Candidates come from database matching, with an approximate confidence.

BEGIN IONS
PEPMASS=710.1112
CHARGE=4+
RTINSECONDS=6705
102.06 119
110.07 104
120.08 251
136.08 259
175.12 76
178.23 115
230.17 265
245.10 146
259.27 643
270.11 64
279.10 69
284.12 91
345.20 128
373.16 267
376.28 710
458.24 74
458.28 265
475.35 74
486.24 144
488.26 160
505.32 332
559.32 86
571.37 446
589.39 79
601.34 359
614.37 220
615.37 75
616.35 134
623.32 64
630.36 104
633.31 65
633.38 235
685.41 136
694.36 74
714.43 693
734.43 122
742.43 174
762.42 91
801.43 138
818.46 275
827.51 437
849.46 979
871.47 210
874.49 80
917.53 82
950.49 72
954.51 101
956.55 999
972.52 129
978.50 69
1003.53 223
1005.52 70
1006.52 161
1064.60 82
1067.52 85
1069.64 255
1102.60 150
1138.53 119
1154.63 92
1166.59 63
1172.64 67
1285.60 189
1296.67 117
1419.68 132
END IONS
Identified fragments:
- y1 +R, 175.12
- y5, 623.32
- y6 +A, 694.36
- y9 +EML, 1067.52
- y10 +V, 1166.59
- b1 +[TMT6plex]-D, 345.20
- b2 +L, 458.28
- b3 +L, 571.37
- b4 +Y, 734.43
- b5 +D, 849.46
- y5-CH4SO, 559.32
- y6-CH4SO, 630.36
- y8-CH4SO, 874.49
- y9-CH4SO, 1003.53
- y10-CH4SO, 1102.60
- y12-CH4SO, 1296.67
- E immonium, 102.06
- H immonium, 110.07
- Y immonium, 136.08
- tag ion, 230.17
Ranking:
1. [TMT6plex]-DLLYDVGTEEIGHVEMLATM[Oxidation]ISR (confidence 0.98)
Modifications: a TMT 6/10/11-plex tag on the N-terminus and oxidation on M20
Explained intensity: 30%
Bond coverage: 10 of 22
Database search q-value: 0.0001
Protein: Uncharacterized protein YjqC (yjqC, O34423)
Position in protein: 57-79
Residues the ladder does not order: V6-H13, E15-L17, T19-S22

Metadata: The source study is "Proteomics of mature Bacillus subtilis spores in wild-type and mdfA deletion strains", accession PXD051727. organism=Bacillus subtilis PY79. Sample conditions: strain: PY79; material: mature spores; extract: high pH reversed-phase peptide fraction; fraction: 3. Proteolytic enzyme: trypsin. Acquisition was done on Orbitrap Fusion.